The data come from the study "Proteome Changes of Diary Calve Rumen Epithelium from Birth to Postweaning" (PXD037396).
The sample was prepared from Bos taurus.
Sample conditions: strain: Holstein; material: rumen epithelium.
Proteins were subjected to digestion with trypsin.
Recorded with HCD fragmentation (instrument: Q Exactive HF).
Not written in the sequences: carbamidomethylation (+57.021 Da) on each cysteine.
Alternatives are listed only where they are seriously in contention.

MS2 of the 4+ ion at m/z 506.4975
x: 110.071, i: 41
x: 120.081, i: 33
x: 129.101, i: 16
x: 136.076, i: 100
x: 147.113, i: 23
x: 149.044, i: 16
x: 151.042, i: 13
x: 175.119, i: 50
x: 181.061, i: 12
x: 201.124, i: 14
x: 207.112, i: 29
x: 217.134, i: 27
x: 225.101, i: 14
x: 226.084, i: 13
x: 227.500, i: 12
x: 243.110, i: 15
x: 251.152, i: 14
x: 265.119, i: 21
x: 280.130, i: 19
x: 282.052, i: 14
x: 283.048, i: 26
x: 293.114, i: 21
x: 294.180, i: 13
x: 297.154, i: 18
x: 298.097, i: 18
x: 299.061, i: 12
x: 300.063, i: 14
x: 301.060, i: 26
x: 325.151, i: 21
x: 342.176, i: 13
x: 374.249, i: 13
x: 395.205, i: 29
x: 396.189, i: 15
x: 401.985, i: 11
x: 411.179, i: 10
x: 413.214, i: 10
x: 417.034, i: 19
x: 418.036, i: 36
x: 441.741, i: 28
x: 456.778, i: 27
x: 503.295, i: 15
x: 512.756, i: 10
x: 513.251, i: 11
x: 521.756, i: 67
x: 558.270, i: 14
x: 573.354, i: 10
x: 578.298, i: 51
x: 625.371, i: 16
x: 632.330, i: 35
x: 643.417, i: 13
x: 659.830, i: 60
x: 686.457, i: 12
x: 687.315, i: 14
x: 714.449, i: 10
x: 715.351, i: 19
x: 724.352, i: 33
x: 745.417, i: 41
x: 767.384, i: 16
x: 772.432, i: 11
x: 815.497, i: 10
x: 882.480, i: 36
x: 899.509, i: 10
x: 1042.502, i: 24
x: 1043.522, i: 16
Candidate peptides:
- QNVAYEYLCHLEEAKR (almost certain)
Mods: only the fixed ones
Calculated monoisotopic mass: 2021.9629 Da
Matched intensity: 60%
Observed mass: 2021.961 Da
Order taken from the database: Q1-N2, A14-K15
Explained peaks:
y1 175.119
y3 374.249
y4 503.295
y5 632.330
y6 745.417
y7 882.480
y7++ 441.741
y8 1042.502
y8++ 521.756
y9++ 578.298
y10++ 659.830
y11++ 724.352
b2 243.110
b3 342.176
b4 413.214
y8-H2O++ 512.756
y11-H2O++ 715.351
b2-H2O 225.101
b2-NH3 226.084
b3-NH3 325.151
b4-H2O 395.205
b4-NH3 396.189
b5-H2O 558.270
b6-H2O 687.315
int. YE-CO 265.119
int. YE 293.114
int. CH 298.097
int. LCH 411.179
H immonium 110.071
Y immonium 136.076